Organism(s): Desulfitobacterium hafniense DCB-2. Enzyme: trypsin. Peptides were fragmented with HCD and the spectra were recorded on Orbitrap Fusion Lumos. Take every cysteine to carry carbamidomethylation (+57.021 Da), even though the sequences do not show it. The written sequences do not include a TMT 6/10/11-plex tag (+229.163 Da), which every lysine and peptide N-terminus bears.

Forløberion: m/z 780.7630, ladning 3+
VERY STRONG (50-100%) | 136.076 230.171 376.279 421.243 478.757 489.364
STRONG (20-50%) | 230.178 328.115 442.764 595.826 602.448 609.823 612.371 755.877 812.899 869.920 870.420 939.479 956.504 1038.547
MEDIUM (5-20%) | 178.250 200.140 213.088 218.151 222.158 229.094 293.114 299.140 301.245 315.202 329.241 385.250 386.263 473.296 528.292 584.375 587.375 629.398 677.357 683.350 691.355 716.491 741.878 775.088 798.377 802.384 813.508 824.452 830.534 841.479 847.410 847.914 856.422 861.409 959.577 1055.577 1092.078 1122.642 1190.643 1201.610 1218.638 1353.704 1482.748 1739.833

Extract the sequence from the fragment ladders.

The neutral mass calculated from the precursor m/z 780.7630 and charge 3+ is 2339.267 Da.

y ions in order from the C-terminus, measured from water plus a proton (19.018):
y1 376.279: +357.261 = K(+229.16)
y2 489.364: +113.085 = L/I
y3 602.448: +113.084 = L/I
y4 716.491: +114.043 = N
y5 830.534: +114.043 = N
y6 959.577: +129.043 = E
y7 1122.642: +163.065 = Y
Step from the final y ion to the whole peptide (MH+): 1217.63 = a gap of unknown composition

b ladder from the N-terminus, baseline proton = 1.007:
b1 329.241: +328.234 = V with the terminal +229.16
b2 386.263: +57.022 = G
b3 473.296: +87.033 = S
b4 629.398: +156.102 = R
b6 841.479: +212.081 = possibly D + P
b7 956.504: +115.025 = D
b8 1055.577: +99.073 = V
b9 1218.638: +163.061 = Y

The steps fix VGSR{212.081}DVYYENNLLK, where a mass stands for residues that they leave open. Read L as L or I.

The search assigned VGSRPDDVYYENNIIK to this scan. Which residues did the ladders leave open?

212.081 = PD (calculated 212.080)
Its calculated mass is 2339.253 Da, and the precursor gives 2339.267.

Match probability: 99%
Labelled peaks:
- Imm-Y, 136.076
- int(PD), 213.088
- int(NN), 229.094
- intact tag, 230.171
- int(YE), 293.114
- a1, 301.245
- b4²⁺, 315.202
- int(PDD), 328.115
- b1, 329.241
- y1, 376.279
- b2, 386.263
- b6²⁺, 421.243
- b3, 473.296
- b7²⁺, 478.757
- y2, 489.364
- b8²⁺, 528.292
- y3, 602.448
- b9²⁺, 609.823
- b4-NH3, 612.371
- b4, 629.398
- b10²⁺, 691.355
- y4, 716.491
- b11²⁺, 755.877
- p-NH3³⁺, 775.088
- b12²⁺, 812.899
- y5-NH3, 813.508
- b6-NH3, 824.452
- y5, 830.534
- b6, 841.479
- b13-NH3²⁺, 861.409
- b13²⁺, 869.920
- b13²⁺+i, 870.420
- b7-NH3, 939.479
- b7, 956.504
- y6, 959.577
- b8-NH3, 1038.547
- b8, 1055.577
- y7, 1122.642
- a9, 1190.643
- b9-NH3, 1201.610
- b9, 1218.638